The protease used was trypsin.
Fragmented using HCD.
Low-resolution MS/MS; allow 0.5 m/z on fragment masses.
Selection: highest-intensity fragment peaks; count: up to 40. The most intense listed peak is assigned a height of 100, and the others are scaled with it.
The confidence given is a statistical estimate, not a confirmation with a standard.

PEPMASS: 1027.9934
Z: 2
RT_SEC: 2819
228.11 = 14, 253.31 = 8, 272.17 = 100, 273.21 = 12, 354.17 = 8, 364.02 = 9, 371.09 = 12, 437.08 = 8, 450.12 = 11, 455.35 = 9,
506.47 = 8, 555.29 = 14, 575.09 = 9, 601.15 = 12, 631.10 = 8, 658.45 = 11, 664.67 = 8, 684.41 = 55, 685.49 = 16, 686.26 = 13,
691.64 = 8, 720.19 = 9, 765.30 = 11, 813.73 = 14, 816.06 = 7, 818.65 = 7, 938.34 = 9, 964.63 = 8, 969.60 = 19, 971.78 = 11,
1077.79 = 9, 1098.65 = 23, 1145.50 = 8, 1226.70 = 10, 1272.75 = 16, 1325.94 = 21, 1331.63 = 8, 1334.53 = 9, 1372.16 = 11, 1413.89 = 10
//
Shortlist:
* LVQNM(ox)QVQEGEVPAEDPR (0.99)
Elemental formula: C85H139N25O32S | Theoretical neutral mass: 2053.9739 Da | Mass error: -0.8 ppm | Share of listed intensity explained: 49% | Bond coverage: 9 of 17 | Protein: Septicolysin (DR_1979, Q9RSZ0) | Location: 30-47 | Taxon: Deinococcus radiodurans | Order not fixed by the main ion series: V2-N4, M5-Q6, G10-E11, P13-D16, P17-R18
Matched peaks:
272.17 → y2+
455.35 → b4+
684.41 → y6+
685.49 → y6+ iso1
969.60 → y9+
971.78 → y17++
1098.65 → y10+
1226.70 → y11+
1272.75 → b11+
1325.94 → y12+